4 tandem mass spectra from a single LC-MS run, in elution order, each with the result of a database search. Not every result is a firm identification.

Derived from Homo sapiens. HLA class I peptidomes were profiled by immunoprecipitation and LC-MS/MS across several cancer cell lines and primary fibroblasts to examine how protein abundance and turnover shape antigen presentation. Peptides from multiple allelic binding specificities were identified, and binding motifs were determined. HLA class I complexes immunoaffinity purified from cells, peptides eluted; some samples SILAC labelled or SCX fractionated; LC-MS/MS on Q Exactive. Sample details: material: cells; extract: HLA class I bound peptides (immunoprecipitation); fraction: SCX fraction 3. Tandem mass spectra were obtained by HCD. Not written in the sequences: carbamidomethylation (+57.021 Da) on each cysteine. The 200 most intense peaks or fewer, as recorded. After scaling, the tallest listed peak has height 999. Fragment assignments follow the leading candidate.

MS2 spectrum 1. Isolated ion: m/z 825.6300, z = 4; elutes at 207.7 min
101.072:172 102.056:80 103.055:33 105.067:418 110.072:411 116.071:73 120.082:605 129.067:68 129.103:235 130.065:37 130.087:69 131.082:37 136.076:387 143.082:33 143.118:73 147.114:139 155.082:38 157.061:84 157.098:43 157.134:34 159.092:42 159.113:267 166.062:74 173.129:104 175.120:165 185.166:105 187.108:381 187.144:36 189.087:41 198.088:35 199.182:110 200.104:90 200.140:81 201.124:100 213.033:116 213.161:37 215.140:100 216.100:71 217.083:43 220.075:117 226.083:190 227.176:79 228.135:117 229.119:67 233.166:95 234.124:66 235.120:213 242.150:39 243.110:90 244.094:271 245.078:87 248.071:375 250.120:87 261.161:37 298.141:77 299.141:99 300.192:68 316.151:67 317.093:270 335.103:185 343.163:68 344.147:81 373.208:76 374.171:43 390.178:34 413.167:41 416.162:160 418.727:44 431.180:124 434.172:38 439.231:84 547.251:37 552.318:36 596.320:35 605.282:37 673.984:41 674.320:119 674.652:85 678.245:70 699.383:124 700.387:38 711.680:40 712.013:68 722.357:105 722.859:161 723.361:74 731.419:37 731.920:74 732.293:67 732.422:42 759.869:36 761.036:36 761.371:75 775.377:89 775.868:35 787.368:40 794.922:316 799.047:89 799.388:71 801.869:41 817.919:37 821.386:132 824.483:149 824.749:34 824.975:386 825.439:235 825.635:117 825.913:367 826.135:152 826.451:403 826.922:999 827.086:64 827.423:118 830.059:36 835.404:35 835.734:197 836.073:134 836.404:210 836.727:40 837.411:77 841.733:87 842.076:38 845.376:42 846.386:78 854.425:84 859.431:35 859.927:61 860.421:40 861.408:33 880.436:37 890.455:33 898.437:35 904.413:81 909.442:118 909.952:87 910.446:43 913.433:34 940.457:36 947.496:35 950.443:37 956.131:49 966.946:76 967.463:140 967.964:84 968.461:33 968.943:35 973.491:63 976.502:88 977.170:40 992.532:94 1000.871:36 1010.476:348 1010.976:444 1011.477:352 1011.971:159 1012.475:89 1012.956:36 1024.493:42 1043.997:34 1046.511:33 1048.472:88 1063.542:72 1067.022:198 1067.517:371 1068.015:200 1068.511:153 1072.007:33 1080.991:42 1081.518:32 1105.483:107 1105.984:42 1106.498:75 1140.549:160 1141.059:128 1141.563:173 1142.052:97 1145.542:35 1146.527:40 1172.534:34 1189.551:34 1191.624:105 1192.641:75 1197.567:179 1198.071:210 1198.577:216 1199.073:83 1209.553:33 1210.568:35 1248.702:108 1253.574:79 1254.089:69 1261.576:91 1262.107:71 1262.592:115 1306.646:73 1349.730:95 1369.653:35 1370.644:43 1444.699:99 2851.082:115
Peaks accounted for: 175.120 y1 +R | 439.231 y3 +YT | 552.318 y4 +I | 699.383 y5 +F | 418.727 y6^2 +H | 992.532 y8 +GV | 1191.624 y11 +GAA | 596.320 y11^2 | 1306.646 y12 +D | 722.357 y13^2 +H | 909.442 y16^2 +CTI | 966.946 y17^2 +D | 1010.476 y18^2 +S | 673.984 y18^3 | 1067.022 y19^2 +L | 711.680 y19^3 | 1140.549 y20^2 +F | 1197.567 y21^2 +N | 1261.576 y22^2 +Q | 248.071 b2 +SC | 335.103 b3 +S | 434.172 b4 +V | 678.245 b6 +ED | 317.093 b3-H2O | 416.162 b4-H2O | 220.075 a2 | 200.104 int(GAA) | 228.135 int(AGV) | 244.094 int(DGA) | 298.141 int(SVE-H2O) | 316.151 int(SVE) | 343.163 int(DVQ) | 344.147 int(VED) | 390.178 int(QNF) | 431.180 int(SVED) | 101.072 imm. Q | 102.056 imm. E | 110.072 imm. H | 120.082 imm. F | 136.076 imm. Y | 674.320 y18^3 iso1 | 674.652 y18^3 iso2 | 700.387 y5 iso1 | 712.013 y19^3 iso1 | 722.859 y13^2 iso1 | 723.361 y13^2 iso2 | 1010.976 y18^2 iso1 | 1011.477 y18^2 iso2 | 1011.971 y18^2 iso3 | 1067.517 y19^2 iso1 | 1068.015 y19^2 iso2 | 1068.511 y19^2 iso3 | 1141.059 y20^2 iso1 | 1141.563 y20^2 iso2 | 1198.071 y21^2 iso1 | 1198.577 y21^2 iso2 | 1199.073 y21^2 iso3
Leading candidate: SCSVEDVQNFLSDCTIHDGAAGVHFIYTR isolated at M+1
Conf.: 0.90
Monoisotopic mass: 3297.4819 Da

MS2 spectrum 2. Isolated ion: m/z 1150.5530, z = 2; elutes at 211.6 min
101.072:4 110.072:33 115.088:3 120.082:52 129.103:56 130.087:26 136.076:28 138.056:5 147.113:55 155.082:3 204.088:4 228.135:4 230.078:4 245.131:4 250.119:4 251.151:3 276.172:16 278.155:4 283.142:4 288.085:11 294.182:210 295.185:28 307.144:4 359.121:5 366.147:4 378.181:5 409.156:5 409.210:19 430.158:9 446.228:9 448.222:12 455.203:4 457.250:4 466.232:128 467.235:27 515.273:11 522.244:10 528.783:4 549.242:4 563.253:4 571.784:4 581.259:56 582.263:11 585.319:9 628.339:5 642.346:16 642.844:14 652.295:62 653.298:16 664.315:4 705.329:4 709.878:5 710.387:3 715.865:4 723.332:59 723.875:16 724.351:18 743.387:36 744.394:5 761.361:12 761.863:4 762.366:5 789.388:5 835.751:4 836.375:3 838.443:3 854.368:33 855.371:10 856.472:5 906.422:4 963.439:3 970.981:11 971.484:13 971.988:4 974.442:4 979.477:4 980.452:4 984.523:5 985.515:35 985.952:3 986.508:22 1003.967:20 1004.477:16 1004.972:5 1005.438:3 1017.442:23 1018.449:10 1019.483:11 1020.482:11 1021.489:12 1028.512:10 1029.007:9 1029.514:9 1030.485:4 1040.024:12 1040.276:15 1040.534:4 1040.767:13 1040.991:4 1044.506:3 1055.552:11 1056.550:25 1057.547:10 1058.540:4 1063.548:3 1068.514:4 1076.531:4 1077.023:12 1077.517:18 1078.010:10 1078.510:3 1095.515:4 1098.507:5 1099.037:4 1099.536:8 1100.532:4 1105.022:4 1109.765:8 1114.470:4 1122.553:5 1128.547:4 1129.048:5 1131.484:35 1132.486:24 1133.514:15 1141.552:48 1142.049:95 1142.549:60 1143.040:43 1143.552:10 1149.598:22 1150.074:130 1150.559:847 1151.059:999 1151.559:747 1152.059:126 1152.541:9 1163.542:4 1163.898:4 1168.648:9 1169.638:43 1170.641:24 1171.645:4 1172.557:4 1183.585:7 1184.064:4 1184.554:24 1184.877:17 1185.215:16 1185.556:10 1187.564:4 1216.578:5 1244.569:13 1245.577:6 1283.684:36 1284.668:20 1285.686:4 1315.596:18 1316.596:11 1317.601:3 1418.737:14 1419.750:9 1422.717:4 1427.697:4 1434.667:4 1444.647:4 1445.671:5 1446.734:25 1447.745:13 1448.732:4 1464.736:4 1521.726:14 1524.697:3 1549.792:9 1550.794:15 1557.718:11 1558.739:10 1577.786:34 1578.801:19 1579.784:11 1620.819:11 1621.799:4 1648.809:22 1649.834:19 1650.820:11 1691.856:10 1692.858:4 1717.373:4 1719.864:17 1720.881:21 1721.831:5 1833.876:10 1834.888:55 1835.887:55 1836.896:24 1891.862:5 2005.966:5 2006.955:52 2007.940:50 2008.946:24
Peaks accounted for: 147.113 y1 +K | 294.182 y2 +F | 409.210 y3 +D | 466.232 y4 +G | 581.259 y5 +D | 652.295 y6 +A | 723.332 y7 +A | 854.368 y8 +M | 1017.442 y9 +Y | 1131.484 y10 +N | 1244.569 y11 +I | 1315.596 y12 +A | 1444.647 y13 +E | 1557.718 y14 +L | 1028.512 y18^2 | 1077.023 y19^2 +P | 245.131 b2 +FP | 515.273 b4 +NR | 743.387 b6 +LN(+0.98) | 856.472 b7 +L | 985.515 b8 +E | 1056.550 b9 +A | 1169.638 b10 +I | 585.319 b10^2 | 1283.684 b11 +N | 642.346 b11^2 | 1446.734 b12 +Y | 723.875 b12^2 | 1577.786 b13 +M | 789.388 b13^2 | 1648.809 b14 +A | 1719.864 b15 +A | 1834.888 b16 +D | 2006.955 b18 +GD | 1003.967 b18^2 | 1077.517 b19^2 +F | 129.103 y1-H2O | 130.087 y1-NH3 | 276.172 y2-H2O | 448.222 y4-H2O | 563.253 y5-H2O | 705.329 y7-H2O | 836.375 y8-H2O | 1114.470 y10-NH3 | 1019.483 y18-H2O^2 | 1068.514 b19-H2O^2 | 1549.792 a13 | 1620.819 a14 | 1691.856 a15 | 1141.552 precursor-H2O^2 | 1142.049 precursor-NH3^2 | 1150.559 precursor^2 | 228.135 int(IN) | 288.085 int(DGD) | 359.121 int(ADGD) | 366.147 int(YMA) | 409.156 int(NYM) | 522.244 int(INYM) | 120.082 imm. F | 136.076 imm. Y | 295.185 y2 iso1 | 467.235 y4 iso1 | 582.263 y5 iso1 | 642.844 b11^2 iso1 | 653.298 y6 iso1 | 744.394 b6 iso1 | 855.371 y8 iso1 | 1004.477 b18^2 iso1 | 1004.972 b18^2 iso2 | 1018.449 y9 iso1 | 1029.007 y18^2 iso1 | 1029.514 y18^2 iso2 | 1057.547 b9 iso1 | 1078.010 b19^2 iso1 | 1078.510 b19^2 iso2 | 1132.486 y10 iso1 | 1142.549 precursor-NH3^2 iso1 | 1151.059 precursor^2 iso1 | 1151.559 precursor^2 iso2 | 1152.059 precursor^2 iso3 | 1170.641 b10 iso1 | 1171.645 b10 iso2 | 1245.577 y11 iso1 | 1316.596 y12 iso1 | 1317.601 y12 iso2 | 1447.745 b12 iso1 | 1550.794 a13 iso1 | 1578.801 b13 iso1 | 1692.858 a15 iso1 | 1720.881 b15 iso1 | 1835.887 b16 iso1 | 1836.896 b16 iso2
Leading candidate: FPNRLN(+0.98)LEAINYMAADGDFK
Conf.: 0.75
Other candidates: FPN(+0.98)RLNLEAINYMAADGDFK (confidence 0.20)

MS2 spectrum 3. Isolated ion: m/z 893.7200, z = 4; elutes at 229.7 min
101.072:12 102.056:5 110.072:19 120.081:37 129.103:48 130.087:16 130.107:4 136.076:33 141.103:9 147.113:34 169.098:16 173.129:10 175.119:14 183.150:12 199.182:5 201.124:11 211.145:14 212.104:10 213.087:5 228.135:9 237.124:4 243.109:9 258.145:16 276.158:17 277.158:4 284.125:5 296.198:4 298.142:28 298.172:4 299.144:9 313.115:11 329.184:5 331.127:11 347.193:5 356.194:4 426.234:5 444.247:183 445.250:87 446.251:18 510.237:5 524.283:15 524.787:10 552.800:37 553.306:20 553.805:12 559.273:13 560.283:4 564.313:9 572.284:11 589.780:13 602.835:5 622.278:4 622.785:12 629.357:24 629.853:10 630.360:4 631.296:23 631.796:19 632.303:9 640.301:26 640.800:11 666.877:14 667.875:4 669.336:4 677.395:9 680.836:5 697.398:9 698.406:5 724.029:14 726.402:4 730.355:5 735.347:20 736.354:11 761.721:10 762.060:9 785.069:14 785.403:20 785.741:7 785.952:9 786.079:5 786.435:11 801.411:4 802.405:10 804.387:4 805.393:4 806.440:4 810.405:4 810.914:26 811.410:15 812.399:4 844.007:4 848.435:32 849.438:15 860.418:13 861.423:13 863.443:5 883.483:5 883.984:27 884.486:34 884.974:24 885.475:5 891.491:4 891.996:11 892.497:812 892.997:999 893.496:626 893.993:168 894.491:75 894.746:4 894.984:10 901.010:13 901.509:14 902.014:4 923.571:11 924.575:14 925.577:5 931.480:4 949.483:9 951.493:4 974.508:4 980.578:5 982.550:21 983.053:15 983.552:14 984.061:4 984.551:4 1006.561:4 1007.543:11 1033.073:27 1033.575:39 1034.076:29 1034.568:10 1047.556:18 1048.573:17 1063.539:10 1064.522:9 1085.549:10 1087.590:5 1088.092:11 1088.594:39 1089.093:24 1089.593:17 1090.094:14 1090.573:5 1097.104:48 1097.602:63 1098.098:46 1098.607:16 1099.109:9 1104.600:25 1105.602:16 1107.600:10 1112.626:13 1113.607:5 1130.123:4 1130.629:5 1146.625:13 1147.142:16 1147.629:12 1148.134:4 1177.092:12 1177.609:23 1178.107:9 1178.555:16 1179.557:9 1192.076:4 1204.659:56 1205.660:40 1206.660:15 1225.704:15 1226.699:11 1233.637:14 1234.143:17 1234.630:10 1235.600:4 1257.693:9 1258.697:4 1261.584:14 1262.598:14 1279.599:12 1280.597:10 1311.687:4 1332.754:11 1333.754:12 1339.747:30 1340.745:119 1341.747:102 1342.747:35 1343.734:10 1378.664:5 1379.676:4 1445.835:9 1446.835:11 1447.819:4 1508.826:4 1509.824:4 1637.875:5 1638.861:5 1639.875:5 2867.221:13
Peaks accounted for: 175.119 y1 +R | 564.313 y4 +ELF | 677.395 y5 +I | 806.440 y6 +E | 1006.561 y8 +LS | 1107.600 y9 +T | 1204.659 y10 +P | 602.835 y10^2 | 1332.754 y11 +K | 666.877 y11^2 | 1445.835 y12 +L | 844.007 y14^2 +QL | 901.010 y15^2 +N | 982.550 y16^2 +Y | 1033.073 y17^2 +T | 1097.104 y18^2 +Q | 1146.625 y19^2 +V | 1311.687 y22^2 +NDT | 572.284 b5 | 735.347 b6 +Y | 848.435 b7 +I | 949.483 b8 +T | 1063.539 b9 +N | 1178.555 b10 +D | 589.780 b10^2 | 1279.599 b11 +T | 640.301 b11^2 | 1378.664 b12 +V | 804.387 b14^2 +QT | 1090.573 y9-NH3 | 891.996 y15-H2O^2 | 1088.092 y18-H2O^2 | 1088.594 y18-NH3^2 | 931.480 b8-H2O | 1261.584 b11-H2O | 631.296 b11-H2O^2 | 680.836 b12-H2O^2 | 313.115 int(TND-H2O) | 329.184 int(ITN) | 331.127 int(TND) | 356.194 int(NQL) | 101.072 imm. Q | 102.056 imm. E | 110.072 imm. H | 120.081 imm. F | 136.076 imm. Y | 631.796 b11-H2O^2 iso1 | 632.303 b11-H2O^2 iso2 | 640.800 b11^2 iso1 | 736.354 b6 iso1 | 849.438 b7 iso1 | 892.497 y15-H2O^2 iso1 | 892.997 y15-H2O^2 iso2 | 893.496 y15-H2O^2 iso3 | 901.509 y15^2 iso1 | 902.014 y15^2 iso2 | 983.053 y16^2 iso1 | 983.552 y16^2 iso2 | 984.061 y16^2 iso3 | 1033.575 y17^2 iso1 | 1034.076 y17^2 iso2 | 1089.093 y18-NH3^2 iso1 | 1089.593 y18-NH3^2 iso2 | 1090.094 y18-NH3^2 iso3 | 1097.602 y18^2 iso1 | 1098.098 y18^2 iso2 | 1098.607 y18^2 iso3 | 1179.557 b10 iso1 | 1205.660 y10 iso1 | 1206.660 y10 iso2 | 1262.598 b11-H2O iso1 | 1280.597 b11 iso1 | 1333.754 y11 iso1 | 1379.676 b12 iso1 | 1446.835 y12 iso1
Leading candidate: IASHYYITNDTVQTYNQLLKPTLSEIELFR isolated at M+1
Conf.: 0.90
Monoisotopic mass: 3569.8406 Da

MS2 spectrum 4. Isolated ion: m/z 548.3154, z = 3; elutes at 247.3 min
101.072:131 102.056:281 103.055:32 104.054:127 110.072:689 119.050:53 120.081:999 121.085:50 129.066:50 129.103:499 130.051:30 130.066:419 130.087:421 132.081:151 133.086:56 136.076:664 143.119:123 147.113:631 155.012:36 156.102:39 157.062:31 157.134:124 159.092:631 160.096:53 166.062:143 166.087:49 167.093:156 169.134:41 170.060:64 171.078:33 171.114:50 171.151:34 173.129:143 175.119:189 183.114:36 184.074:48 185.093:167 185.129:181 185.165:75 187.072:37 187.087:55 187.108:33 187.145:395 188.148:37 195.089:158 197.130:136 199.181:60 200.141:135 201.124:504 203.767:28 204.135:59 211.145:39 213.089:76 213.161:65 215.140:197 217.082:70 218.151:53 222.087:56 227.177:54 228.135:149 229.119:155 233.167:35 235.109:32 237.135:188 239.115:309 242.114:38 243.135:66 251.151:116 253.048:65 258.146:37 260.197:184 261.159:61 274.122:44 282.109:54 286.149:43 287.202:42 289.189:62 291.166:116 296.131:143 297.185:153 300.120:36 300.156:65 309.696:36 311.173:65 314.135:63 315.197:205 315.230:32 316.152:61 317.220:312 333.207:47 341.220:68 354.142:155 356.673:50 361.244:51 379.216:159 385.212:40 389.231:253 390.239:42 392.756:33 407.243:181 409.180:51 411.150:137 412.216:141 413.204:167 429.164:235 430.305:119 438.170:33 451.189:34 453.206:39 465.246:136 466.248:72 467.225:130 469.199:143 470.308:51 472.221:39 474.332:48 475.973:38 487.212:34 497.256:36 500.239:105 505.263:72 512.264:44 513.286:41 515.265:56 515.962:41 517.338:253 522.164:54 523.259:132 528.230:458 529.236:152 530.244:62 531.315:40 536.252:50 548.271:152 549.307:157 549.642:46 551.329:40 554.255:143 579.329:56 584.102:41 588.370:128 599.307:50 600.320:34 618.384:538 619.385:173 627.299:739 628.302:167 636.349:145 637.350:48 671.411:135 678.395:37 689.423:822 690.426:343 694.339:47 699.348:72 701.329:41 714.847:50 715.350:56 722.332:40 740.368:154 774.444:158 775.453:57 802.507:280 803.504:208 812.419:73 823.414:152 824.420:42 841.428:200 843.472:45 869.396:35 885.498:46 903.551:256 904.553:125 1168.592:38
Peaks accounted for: 147.113 y1 +K | 260.197 y2 +L | 317.220 y3 +G | 430.305 y4 +L | 517.338 y5 +S | 618.384 y6 +T | 309.696 y6^2 | 689.423 y7 +A | 802.507 y8 +L | 903.551 y9 +T | 213.089 b2 +DP | 300.120 b3 +S | 429.164 b4 +E | 528.230 b5 +V | 627.299 b6 +V | 841.428 b8 +IT | 129.103 y1-H2O | 130.087 y1-NH3 | 671.411 y7-H2O | 392.756 y8-H2O^2 | 282.109 b3-H2O | 411.150 b4-H2O | 823.414 b8-H2O | 185.093 a2 | 500.239 a5 | 599.307 a6 | 258.146 int(SLG) | 314.135 int(PSE) | 316.152 int(SEV) | 413.204 int(PSEV) | 102.056 imm. E | 529.236 b5 iso1 | 530.244 b5 iso2 | 619.385 y6 iso1 | 628.302 b6 iso1 | 690.426 y7 iso1 | 803.504 y8 iso1 | 824.420 b8-H2O iso1 | 904.553 y9 iso1
Leading candidate: DPSEVVITLATSLGLK
Conf.: 0.99
Monoisotopic mass: 1641.9189 Da